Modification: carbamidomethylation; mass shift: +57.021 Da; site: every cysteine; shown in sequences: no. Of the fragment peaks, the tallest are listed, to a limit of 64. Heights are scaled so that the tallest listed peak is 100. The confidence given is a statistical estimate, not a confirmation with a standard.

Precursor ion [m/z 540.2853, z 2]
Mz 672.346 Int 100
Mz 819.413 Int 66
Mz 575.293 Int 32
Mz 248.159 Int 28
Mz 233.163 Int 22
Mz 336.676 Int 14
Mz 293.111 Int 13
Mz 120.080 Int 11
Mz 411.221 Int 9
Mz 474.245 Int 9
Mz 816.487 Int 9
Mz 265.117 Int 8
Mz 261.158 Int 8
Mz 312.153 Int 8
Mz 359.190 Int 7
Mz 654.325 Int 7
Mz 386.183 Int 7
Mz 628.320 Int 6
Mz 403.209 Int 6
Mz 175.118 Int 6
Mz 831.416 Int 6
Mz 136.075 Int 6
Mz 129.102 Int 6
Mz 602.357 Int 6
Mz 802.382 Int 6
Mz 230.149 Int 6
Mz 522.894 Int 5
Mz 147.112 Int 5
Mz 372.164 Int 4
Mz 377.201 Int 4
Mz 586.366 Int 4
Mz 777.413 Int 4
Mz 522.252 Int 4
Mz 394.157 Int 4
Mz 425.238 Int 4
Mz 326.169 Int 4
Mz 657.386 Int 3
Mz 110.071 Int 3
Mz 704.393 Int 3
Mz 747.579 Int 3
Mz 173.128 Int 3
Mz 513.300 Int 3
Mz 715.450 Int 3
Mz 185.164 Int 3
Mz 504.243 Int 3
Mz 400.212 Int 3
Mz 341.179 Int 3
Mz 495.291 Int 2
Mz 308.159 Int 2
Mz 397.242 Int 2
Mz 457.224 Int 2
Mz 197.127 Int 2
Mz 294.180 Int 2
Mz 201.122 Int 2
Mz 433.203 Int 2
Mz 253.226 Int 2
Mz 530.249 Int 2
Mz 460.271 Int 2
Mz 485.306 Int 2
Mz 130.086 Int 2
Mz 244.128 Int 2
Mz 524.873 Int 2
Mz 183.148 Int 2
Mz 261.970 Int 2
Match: FIFPTAPMR
Reliability: almost certain, 99%
Calculated mass: 1078.5634 Da
Precursor mass error: -6.8 ppm
Explained intensity: 55%
Bonds covered: 6 of 8
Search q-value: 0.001
Measured neutral mass: 1078.556 Da
Stretches of unproven order: F1-I2, P7-M8
Fragment ions: {"120.080": "imm F", "175.118": "y1", "233.163": "a2", "261.158": "b2", "336.676": "y6++", "386.183": "y3-NH3", "403.209": "y3", "457.224": "y4-NH3", "474.245": "y4", "575.293": "y5", "672.346": "y6", "802.382": "y7-NH3", "819.413": "y7"}

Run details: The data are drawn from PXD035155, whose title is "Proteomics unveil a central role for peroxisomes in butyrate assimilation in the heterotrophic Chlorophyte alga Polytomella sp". Derived from Polytomella sp. SAG 198.80. Conditions of this sample: strain: SAG 198.80; material: cells; medium: HAP medium with acetate (1 gC/L); time: exponential growth phase. Digestion enzyme: trypsin. The mass spectrometer used for acquisition was Q Exactive HF.